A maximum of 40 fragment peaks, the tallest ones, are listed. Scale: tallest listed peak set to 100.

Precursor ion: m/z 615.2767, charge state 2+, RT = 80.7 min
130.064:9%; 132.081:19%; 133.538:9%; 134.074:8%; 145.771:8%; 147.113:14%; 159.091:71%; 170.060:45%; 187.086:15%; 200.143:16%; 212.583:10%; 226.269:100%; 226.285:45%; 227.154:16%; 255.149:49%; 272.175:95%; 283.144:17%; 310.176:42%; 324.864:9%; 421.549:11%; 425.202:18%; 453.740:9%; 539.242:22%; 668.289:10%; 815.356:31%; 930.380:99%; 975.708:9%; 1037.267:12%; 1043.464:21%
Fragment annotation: y1+ 147.113 | Imm-W 159.091 | a2+ 272.175 | y2+ 310.176 | y3+ 425.202 | y4+ 539.242 | y5+ 668.289 | y6+ 815.356 | y7+ 930.380 | y8+ 1043.464
Top candidate: WIDFENDYK (high, 99%)
PTMs: none
Chemical formula: C58H76N12O18
Monoisotopic mass: 1228.5401 Da
Explained intensity: 50%
Bond coverage: 8 of 8
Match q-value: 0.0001
Precursor neutral mass: 1228.539 Da

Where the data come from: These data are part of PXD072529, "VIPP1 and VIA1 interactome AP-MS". Species in the dataset: Synechocystis sp. PCC 6803 and Chlamydomonas reinhardtii. The sample: extract: co-immunoprecipitation eluate, in-gel trypsin digest. Protease used: trypsin. Frag. method: HCD.